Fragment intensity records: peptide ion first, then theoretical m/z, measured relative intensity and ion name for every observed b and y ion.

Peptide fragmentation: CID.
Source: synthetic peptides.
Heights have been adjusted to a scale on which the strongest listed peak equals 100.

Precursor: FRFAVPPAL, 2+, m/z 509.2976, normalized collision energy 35
300.192 2 y3+
359.705 2 b6++
397.245 100 y4+
408.232 3 b7++
443.750 23 b8++
451.245 1 b3+
621.351 88 b5+
714.419 1 y7+
718.404 2 b6+
886.493 4 b8+

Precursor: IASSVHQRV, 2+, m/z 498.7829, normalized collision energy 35
185.128 9 b2+
270.156 7 y4++
272.160 3 b3+
274.187 7 y2+
319.690 4 y5++
359.193 1 b4+
363.206 10 y6++
402.246 27 y3+
406.722 100 y7++
440.243 28 b8++
442.241 51 y8++
458.261 4 b5+
539.305 62 y4+
595.320 12 b6+
638.373 11 y5+
723.378 4 b7+
725.405 13 y6+
812.437 31 y7+
883.474 4 y8+

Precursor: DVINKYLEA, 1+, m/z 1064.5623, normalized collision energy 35
328.187 2 b3+
442.230 10 b4+
570.325 18 b5+
623.340 15 y5+
733.388 74 b6+
737.383 16 y6+
846.472 72 b7+
850.467 8 y7+
949.535 11 y8+
975.515 100 b8+

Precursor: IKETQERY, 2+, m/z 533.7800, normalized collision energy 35
182.081 1 y1+
242.186 15 b2+
338.182 7 y2+
371.229 13 b3+
443.243 16 b7++
467.225 6 y3+
472.277 2 b4+
477.238 59 y7++
595.283 7 y4+
600.335 1 b5+
696.331 30 y5+
729.378 3 b6+
825.374 100 y6+
953.469 2 y7+

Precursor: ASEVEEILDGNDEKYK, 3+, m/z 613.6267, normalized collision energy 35
288.119 5 b3+
387.187 5 b4+
427.206 6 y7++
484.720 9 y8++
516.230 2 b5+
541.262 15 y9++
597.804 12 y10++
662.325 13 y11++
726.846 49 y12++
758.357 2 b7+
776.380 61 y13++
840.902 100 y14++
853.405 3 y7+
884.418 22 y15++
968.432 2 y8+

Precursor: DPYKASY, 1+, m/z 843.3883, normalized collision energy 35
376.150 11 b3+
468.245 10 y4+
504.245 14 b4+
575.282 26 b5+
631.309 10 y5+
662.314 25 b6+
728.361 100 y6+

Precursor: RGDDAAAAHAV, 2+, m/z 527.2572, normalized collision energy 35
326.182 6 y3+
329.157 3 b3+
364.670 1 b8++
397.219 2 y4+
433.199 100 b9++
444.184 8 b4+
468.718 95 b10++
586.258 3 b6+
610.331 7 y7+
657.295 7 b7+
725.358 2 y8+
728.332 44 b8+
865.391 3 b9+

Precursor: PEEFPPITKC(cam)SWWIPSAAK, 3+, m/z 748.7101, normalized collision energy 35
227.103 5 b2+
356.145 10 b3+
376.219 2 y4+
473.272 20 y5+
503.214 16 b4+
586.356 9 y6+
600.266 5 b5+
603.292 3 y10++
643.808 5 b11++
667.340 4 y11++
697.319 3 b6+
717.864 8 y12++
736.848 7 b12++
772.435 13 y7+
774.406 2 y13++
810.403 8 b7+
822.932 5 y14++
829.887 2 b13++
871.458 100 y15++
886.429 6 b14++
911.451 5 b8+
934.956 1 b15++
944.993 25 y16++
958.515 4 y8+
1009.514 39 y17++
1013.990 1 b17++
1039.546 2 b9+
1045.547 3 y9+
1049.509 2 b18++
1074.035 11 y18++
1205.577 5 y10+

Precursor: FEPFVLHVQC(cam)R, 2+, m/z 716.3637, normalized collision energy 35
277.118 2 b2+
335.150 1 y2+
456.248 2 y7++
463.208 6 y3+
529.782 2 y8++
562.277 8 y4+
578.308 100 y9++
620.308 3 b5+
699.336 23 y5+
733.392 3 b6+
812.420 19 y6+
870.451 3 b7+
911.488 7 y7+
969.519 3 b8+
1058.556 2 y8+
1155.609 7 y9+

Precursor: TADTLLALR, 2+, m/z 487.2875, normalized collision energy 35
173.092 18 b2+
175.119 24 y1+
236.666 1 y4++
288.203 35 y2+
293.208 5 y5++
359.240 32 y3+
389.167 18 b4+
401.245 7 y7++
436.764 7 y8++
472.324 100 y4+
502.251 29 b5+
585.408 25 y5+
615.335 22 b6+
686.372 25 b7+
799.456 10 b8+
801.483 49 y7+

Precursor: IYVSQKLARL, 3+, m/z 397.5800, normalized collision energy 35
277.155 8 b2+
359.240 1 y3+
360.208 1 b6++
376.223 1 b3+
408.259 6 y7++
457.793 100 y8++
472.324 2 y4+
539.324 31 y9++